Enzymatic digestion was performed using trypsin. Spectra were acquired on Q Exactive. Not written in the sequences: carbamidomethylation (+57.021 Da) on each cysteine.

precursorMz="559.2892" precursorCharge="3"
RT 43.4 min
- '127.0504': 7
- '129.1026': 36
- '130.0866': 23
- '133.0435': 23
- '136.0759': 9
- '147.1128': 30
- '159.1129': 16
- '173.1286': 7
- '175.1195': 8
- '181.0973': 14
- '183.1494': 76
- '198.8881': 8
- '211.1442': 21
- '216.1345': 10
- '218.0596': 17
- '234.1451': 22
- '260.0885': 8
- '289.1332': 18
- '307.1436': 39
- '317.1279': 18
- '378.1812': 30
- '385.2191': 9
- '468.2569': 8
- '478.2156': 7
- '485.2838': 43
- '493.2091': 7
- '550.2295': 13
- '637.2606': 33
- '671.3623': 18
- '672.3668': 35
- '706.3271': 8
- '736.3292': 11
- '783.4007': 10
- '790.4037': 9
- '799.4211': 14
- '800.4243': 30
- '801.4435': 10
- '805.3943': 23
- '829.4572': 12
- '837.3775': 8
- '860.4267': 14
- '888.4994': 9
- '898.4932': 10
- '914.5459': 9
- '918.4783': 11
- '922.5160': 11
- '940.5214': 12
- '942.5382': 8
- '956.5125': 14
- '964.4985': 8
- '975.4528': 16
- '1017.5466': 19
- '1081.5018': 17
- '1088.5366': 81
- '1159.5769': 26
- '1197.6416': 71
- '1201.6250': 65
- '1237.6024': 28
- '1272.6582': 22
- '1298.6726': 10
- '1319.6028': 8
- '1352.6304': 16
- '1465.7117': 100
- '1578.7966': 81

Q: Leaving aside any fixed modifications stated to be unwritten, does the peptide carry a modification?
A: No modification to report.

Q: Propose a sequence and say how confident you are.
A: PLIDRPFTVSGDACK (99%)

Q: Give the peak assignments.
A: y13 = 1465.7117, y14 = 1578.7966, a2 = 183.1494, y2 = 307.1436, y1-H2O = 129.1026, y6 = 637.2606, y3 = 378.1812, y1 = 147.1128, y11 = 1237.6024, y1-NH3 = 130.0866, immonium C(cam) = 133.0435, b2 = 211.1442, y2-H2O = 289.1332, y10 = 1081.5018, y12 = 1352.6304, y5 = 550.2295, b8 = 940.5214, b8-H2O = 922.5160, y7 = 736.3292, b12 = 1298.6726, int IDR = 385.2191, int SGD = 260.0885, y8 = 837.3775, y4 = 493.2091

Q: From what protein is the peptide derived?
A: Ion-translocating oxidoreductase complex subunit C (rnfC, A0A0B7GX01, Treponema phagedenis), residues 289 to 303.